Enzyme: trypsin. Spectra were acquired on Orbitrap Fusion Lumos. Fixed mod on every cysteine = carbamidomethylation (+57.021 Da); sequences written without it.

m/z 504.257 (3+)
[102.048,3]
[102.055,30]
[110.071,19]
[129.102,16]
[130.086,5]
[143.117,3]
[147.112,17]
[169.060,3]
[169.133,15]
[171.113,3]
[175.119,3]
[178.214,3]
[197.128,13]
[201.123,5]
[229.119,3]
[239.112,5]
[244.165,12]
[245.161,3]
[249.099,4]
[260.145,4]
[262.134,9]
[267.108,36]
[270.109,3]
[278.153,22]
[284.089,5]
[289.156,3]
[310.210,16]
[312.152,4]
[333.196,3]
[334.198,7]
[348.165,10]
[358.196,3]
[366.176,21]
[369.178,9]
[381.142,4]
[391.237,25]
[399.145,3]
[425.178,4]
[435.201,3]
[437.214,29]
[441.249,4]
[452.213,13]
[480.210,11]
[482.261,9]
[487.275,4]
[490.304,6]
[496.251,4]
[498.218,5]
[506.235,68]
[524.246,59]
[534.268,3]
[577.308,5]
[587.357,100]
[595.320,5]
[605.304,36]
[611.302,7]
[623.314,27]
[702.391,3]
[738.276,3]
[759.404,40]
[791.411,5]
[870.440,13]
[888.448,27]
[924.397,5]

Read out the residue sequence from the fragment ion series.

The precursor has m/z 504.257 and charge 3+, which gives a neutral mass of 1509.749 Da.

y series (read from the C-terminus; start 19.018, water plus a proton):
y1 147.112: +128.094 = K
y2 278.153: +131.041 = M
y3 391.237: +113.084 = L/I
y4 490.304: +99.067 = V
y5 587.357: +97.053 = P
y7 759.404: +172.047 = a gap that may be D + G (this step gives no order)
y8 888.448: +129.044 = E
From the last y ion to the whole peptide (MH+): 622.31 = residues left unassigned

b ladder as read from the N-terminus, with a proton (1.007) as the base:
b2 267.108: +266.101 = a gap that may be E + H (this step gives no order)
b3 366.176: +99.068 = V
b4 437.214: +71.038 = A
b5 524.246: +87.032 = S
b6 623.314: +99.068 = V
b? 924.397: +301.083 = residues left unassigned

These steps get as far as [gap 266.101]VASVE[gap 172.047]PVLMK, leaving the gaps open. L = Leu or Ile.

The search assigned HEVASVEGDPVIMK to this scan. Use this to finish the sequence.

- HE: calculated 266.102, observed 266.101
- GD: calculated 172.048, observed 172.047
The peptide's calculated mass is 1509.750 Da.

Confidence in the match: 99%
Ion assignments: imm(E) 102.055 | imm(H) 110.071 | y1-H2O 129.102 | y1-NH3 130.086 | int VA-CO 143.117 | y1 147.112 | int PV-CO 169.133 | int VA 171.113 | int PV 197.128 | int EV-CO 201.123 | int EV 229.119 | a2 239.112 | b2-H2O 249.099 | b2 267.108 | int GDP 270.109 | y2 278.153 | int PVI 310.210 | int DPV 312.152 | b3-H2O 348.165 | b3 366.176 | int GDPV 369.178 | y3 391.237 | b4 437.214 | int PVIM 441.249 | y4 490.304 | a5 496.251 | b5-H2O 506.235 | b5 524.246 | y5 587.357 | a6 595.320 | b6-H2O 605.304 | b6 623.314 | y7 759.404 | y8-H2O 870.440 | y8 888.448 | b9 924.397